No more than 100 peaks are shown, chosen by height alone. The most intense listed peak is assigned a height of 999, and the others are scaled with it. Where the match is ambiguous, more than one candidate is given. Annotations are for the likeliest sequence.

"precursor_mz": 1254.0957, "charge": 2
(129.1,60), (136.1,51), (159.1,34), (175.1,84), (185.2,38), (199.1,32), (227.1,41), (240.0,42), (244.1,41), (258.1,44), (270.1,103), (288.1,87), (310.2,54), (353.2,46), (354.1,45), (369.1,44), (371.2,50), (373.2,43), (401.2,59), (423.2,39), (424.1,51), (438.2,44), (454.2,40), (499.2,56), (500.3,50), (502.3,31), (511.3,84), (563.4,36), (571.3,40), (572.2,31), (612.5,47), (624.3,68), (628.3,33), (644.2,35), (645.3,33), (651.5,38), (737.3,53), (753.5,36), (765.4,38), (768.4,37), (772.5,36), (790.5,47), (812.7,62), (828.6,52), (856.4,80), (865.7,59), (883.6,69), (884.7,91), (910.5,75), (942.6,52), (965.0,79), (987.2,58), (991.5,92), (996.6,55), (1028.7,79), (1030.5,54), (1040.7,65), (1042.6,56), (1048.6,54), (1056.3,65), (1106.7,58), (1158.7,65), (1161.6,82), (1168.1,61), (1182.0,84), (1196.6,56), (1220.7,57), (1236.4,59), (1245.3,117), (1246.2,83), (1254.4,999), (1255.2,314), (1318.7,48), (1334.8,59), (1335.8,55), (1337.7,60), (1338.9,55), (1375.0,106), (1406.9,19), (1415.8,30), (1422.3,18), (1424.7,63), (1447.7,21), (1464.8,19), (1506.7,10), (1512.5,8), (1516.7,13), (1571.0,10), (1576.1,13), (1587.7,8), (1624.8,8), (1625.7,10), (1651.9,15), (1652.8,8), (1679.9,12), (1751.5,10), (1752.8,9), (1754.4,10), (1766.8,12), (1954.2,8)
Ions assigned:
310.2	y2
424.1	y3
511.3	y4
624.3	y5
828.6	y7
991.5	y8
1106.7	y9
1334.8	y11
1651.9	y14
1766.8	y15
258.1	b2
499.2	b4
612.5	b5
856.4	b7
1516.7	b13
1679.9	b14
129.1	y1-18
369.1	b3-17
1245.3	parent-18^2+
136.1	Y immonium
1335.8	y11 M+1
1652.8	y14 M+1
Best hit: KEQLLEDSTEDLDYGFLSNYK
Est. probability: 0.98
Alternative assignments: none found
Elemental formula: C111H167N25O41 | Calculated mass: 2506.1751 Da | Matched intensity: 19% | Bonds covered: 13 of 20 | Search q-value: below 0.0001 | Source protein: Probable helicase with zinc finger domain (Helz, Q6DFV5) | Taxon: Mus musculus | Residues whose order the peaks leave open: K1-E2, Q3-L4, S8-E10, D11-L12, G15-F16, Y20-K21

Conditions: Sample origin: Mus musculus. Recorded for this sample: strain: TX1072 female embryonic stem cell line or derived clone; material: embryonic stem cell nuclear extract; extract: anti-FLAG immunoprecipitation, on-bead digest. Peptides were produced with trypsin as the protease. Instrument used: Orbitrap Fusion. Fragmentation used: HCD. Expect fragment mass errors of up to 0.5 m/z.